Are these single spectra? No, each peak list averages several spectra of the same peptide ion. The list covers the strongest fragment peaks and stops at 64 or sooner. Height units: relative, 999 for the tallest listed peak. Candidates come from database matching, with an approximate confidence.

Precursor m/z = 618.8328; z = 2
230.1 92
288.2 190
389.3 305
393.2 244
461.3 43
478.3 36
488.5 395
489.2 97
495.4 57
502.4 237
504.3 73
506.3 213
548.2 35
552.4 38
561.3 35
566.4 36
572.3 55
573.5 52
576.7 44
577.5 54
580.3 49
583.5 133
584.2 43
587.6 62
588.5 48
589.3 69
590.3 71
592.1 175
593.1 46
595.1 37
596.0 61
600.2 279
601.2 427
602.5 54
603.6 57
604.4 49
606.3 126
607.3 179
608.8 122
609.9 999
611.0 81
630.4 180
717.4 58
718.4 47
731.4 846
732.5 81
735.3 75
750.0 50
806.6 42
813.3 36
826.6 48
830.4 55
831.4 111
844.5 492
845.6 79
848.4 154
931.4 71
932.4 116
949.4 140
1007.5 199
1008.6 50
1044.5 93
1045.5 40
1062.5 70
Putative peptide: DNYLTQLTLR [very strong, 99%]
Calculated mass: 1235.6510 Da
Intensity explained: 67%
Cleavages seen: 9 of 9
Source protein: Sulfite reductase [NADPH] subunit beta (sir1, Q1K9C2)
Species: Schizosaccharomyces pombe
Stretches of unproven order: none
Peaks accounted for:
230.1 92 b2
288.2 190 y2
389.3 305 y3
393.2 244 b3
461.3 43 none
478.3 36 a4
488.5 395 none
489.2 97 b4-NH3
495.4 57 none
502.4 237 y4
504.3 73 y8^2+
506.3 213 b4
548.2 35 none
552.4 38 none
561.3 35 y9^2+
566.4 36 none
572.3 55 none
573.5 52 none
576.7 44 none
577.5 54 none
580.3 49 none
583.5 133 none
584.2 43 none
587.6 62 none
588.5 48 none
589.3 69 b5-H2O
590.3 71 b5-NH3
592.1 175 none
593.1 46 none
595.1 37 none
596.0 61 none
600.2 279 none
601.2 427 none
602.5 54 none
603.6 57 none
604.4 49 none
606.3 126 none
607.3 179 b5
608.8 122 none
609.9 999 prec-H2O^2+
611.0 81 none
630.4 180 y5
717.4 58 b6-H2O
718.4 47 none
731.4 846 y6
732.5 81 y6 M+1
735.3 75 b6
750.0 50 none
806.6 42 none
813.3 36 none
826.6 48 y7-H2O
830.4 55 b7-H2O
831.4 111 b7-NH3
844.5 492 y7
845.6 79 y7 M+1
848.4 154 b7
931.4 71 b8-H2O
932.4 116 b8-NH3
949.4 140 b8
1007.5 199 y8
1008.6 50 y8 M+1
1044.5 93 b9-H2O
1045.5 40 none
1062.5 70 b9

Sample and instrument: The sample material stems from Schizosaccharomyces pombe. Fragmentation: CID. Expect fragment mass errors of up to 0.5 m/z.